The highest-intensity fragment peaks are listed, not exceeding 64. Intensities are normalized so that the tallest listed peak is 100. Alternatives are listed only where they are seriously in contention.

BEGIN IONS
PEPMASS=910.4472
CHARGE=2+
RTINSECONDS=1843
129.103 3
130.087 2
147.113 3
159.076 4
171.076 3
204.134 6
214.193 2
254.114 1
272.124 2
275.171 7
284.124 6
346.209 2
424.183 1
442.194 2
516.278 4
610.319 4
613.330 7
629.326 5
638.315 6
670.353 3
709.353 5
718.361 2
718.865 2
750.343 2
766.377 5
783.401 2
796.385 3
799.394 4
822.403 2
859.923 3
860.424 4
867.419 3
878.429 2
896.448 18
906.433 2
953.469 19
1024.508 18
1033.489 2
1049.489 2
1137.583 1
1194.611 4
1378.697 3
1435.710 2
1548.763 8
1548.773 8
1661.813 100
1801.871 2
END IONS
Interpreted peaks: y1 +K (147.113), y2 +G (204.134), y3 +A (275.171), y4 +A (346.209), y6 +P(ox)G (516.278), y7 +P (613.330), y8 +G (670.353), y9 +P(ox) (783.401), y10 +P(ox) (896.448), y11 +G (953.469), y12 +A (1024.508), y13 +I (1137.583), y14 +G (1194.611), y16 +PS (1378.697), y17 +G (1435.710), y17^2 (718.361), y18 +P(ox) (1548.763), y19 +P(ox) (1661.813), y20^2 +G (859.923), b2 +TG (159.076), b3 +P(ox) (272.124), b5 +P(ox)G (442.194), b9 (796.385), b10 +A (867.419), y1-H2O (129.103), y1-NH3 (130.087), y9-NH3 (766.377), y17-H2O^2 (709.353), y19-H2O^2 (822.403), b3-H2O (254.114), b5-H2O (424.183), b11-H2O (906.433), internal GP(ox) (171.076), internal GP(ox)P(ox) (284.124), y17^2 iso1 (718.865), y20^2 iso1 (860.424)
Ranked matches:
* TGP(ox)P(ox)GPSGIAGP(ox)P(ox)GPP(ox)GAAGK [70%]
Precursor neutral mass: 1818.880 Da

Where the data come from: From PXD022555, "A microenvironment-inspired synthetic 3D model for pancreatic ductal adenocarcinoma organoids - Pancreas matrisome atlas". Species: Mus musculus. Conditions of this sample: strain: C57BL/6; material: pancreas; health: normal; extract: extracellular matrix proteins. The protein sample was treated with trypsin for digestion. What were the spectra measured on? Q Exactive HF-X.